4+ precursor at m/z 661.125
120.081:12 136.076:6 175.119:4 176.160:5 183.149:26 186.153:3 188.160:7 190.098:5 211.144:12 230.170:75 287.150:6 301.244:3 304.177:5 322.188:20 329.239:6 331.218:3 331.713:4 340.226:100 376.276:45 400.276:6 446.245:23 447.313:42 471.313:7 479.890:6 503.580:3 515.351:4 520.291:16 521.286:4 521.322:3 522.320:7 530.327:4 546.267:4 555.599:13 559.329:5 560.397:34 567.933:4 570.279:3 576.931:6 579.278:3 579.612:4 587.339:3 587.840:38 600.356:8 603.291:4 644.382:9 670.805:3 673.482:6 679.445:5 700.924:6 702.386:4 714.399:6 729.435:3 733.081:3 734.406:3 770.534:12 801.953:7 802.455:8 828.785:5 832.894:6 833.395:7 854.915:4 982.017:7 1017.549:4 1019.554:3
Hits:
1. (+229.16)-TDLE(+14.02)K(+229.16)DIISDTSGDFRK(+229.16) | 90%
Intensity explained: 55%; Backbone bonds with an ion: 11 of 16; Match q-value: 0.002; Protein match: Annexin A2 (Anxa2, P07356); Residues: 153-169; Species: Mus musculus
Fragment assignments:
120.081 12 imm. F
136.076 6 ?
175.119 4 ?
176.160 5 ?
183.149 26 ?
186.153 3 ?
188.160 7 ?
190.098 5 ?
211.144 12 ?
230.170 75 cleaved tag
287.150 6 ?
301.244 3 ?
304.177 5 int FR
322.188 20 ?
329.239 6 ?
331.218 3 b1
331.713 4 y3-NH3^2
340.226 100 y3^2
376.276 45 y1
400.276 6 ?
446.245 23 b2
447.313 42 ?
471.313 7 ?
479.890 6 ?
503.580 3 ?
515.351 4 y2-NH3
520.291 16 y7^2
521.286 4 ?
521.322 3 b5-H2O^2
522.320 7 ?
530.327 4 b5^2
546.267 4 ?
555.599 13 ?
559.329 5 b3
560.397 34 ?
567.933 4 ?
570.279 3 ?
576.931 6 ?
579.278 3 ?
579.612 4 ?
587.339 3 ?
587.840 38 b6^2
600.356 8 ?
603.291 4 ?
644.382 9 b7^2
670.805 3 ?
673.482 6 ?
679.445 5 y3
700.924 6 b8^2
702.386 4 b4
714.399 6 ?
729.435 3 int DLE(+14.02)K(+229.16)
733.081 3 ?
734.406 3 y11^2
770.534 12 ?
801.953 7 b10^2
802.455 8 b10^2 isotope
828.785 5 ?
832.894 6 ?
833.395 7 ?
854.915 4 ?
982.017 7 b14^2
1017.549 4 ?
1019.554 3 ?

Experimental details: The specimen is from Mus musculus. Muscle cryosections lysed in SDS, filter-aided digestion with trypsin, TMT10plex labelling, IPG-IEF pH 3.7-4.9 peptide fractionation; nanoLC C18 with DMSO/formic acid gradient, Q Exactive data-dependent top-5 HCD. Sample details: strain: C57BL/6 background; material: tibialis anterior muscle; health: mixed: healthy and Duchenne muscular dystrophy models; time: 80 weeks of age; multiplexed genotypes: wild type, mdx, mdx52 (3 mice each); fraction: IEF fraction 47. Proteins were subjected to digestion with trypsin. Measured on Q Exactive (HCD).